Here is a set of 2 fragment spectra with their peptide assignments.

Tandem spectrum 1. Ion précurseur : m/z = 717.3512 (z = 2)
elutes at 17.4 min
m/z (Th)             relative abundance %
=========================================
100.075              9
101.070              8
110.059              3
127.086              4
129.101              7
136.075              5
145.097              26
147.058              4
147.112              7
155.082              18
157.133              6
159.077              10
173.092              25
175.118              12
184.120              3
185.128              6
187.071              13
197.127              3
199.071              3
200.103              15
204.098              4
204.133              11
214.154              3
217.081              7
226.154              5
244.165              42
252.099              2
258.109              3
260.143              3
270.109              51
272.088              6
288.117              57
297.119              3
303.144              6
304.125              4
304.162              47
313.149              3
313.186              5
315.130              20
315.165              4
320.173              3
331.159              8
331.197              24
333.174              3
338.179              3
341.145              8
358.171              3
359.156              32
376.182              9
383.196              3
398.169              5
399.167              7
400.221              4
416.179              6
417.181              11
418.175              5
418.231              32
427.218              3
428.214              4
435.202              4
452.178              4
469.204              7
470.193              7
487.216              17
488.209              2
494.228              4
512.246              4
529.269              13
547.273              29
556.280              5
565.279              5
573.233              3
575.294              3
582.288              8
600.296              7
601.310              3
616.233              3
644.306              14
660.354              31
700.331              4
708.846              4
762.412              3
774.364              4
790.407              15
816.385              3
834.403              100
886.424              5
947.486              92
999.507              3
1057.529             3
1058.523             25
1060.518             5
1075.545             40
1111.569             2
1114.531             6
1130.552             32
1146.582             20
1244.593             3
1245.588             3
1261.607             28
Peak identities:
y1+ +R 175.118
y2+ +E 304.162
y5+ +PQD 644.306
y7+ +LE 886.424
y8+ +I 999.507
y9+ +D 1114.531
b2+ +YR 320.173
b3+ +D 435.202
b6+ +ILE 790.407
b9+ +PQD 1130.552
b2-NH3+ 303.144
b3-H2O+ 417.181
b3-NH3+ 418.175
a6+ 762.412
p-NH3++ 708.846
imm(Q) 101.070
imm(Y) 136.075
Leading candidate: YRDILEPQDER
Estimated confidence: 0.90
Mods: none

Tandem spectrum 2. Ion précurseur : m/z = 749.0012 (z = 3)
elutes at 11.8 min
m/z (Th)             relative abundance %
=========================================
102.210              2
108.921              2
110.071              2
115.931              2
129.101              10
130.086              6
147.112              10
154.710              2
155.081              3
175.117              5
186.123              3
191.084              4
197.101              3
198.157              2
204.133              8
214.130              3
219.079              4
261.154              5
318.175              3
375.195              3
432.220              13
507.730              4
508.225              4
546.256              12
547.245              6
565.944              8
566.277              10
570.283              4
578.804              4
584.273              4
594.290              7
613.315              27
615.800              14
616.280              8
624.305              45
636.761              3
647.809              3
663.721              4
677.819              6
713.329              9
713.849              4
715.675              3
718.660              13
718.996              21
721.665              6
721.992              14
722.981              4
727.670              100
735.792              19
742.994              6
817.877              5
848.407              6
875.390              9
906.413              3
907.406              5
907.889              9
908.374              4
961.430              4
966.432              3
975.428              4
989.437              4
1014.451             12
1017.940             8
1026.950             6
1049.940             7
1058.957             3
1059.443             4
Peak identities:
y1+ +K 147.112
y2+ +G 204.133
y3+ +G 261.154
y4+ +G 318.175
y5+ +G 375.195
y6+ +G 432.220
y7+ +D 547.245
y12+ 1014.451
y12++ 507.730
y15++ +PSR 677.819
y18++ +NRA 848.407
b2+ +M[Oxidation]A 219.079
b11++ 616.280
b13++ +PP 713.329
b22++ 1049.940
y1-H2O+ 129.101
y1-NH3+ 130.086
y2-H2O+ 186.123
y20-H2O++ 961.430
b2-CH4SO+ 155.081
a2+ 191.084
p-CH4SO+++ 727.670
p-H2O+++ 742.994
Leading candidate: M[Oxidation]ASEDNRAPSRPPTGDDGGGGGK
Estimated confidence: 0.99
Mods: oxidation on M1

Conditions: Taxon: Mus musculus. Digest: trypsin. Which instrument? Orbitrap Fusion Lumos.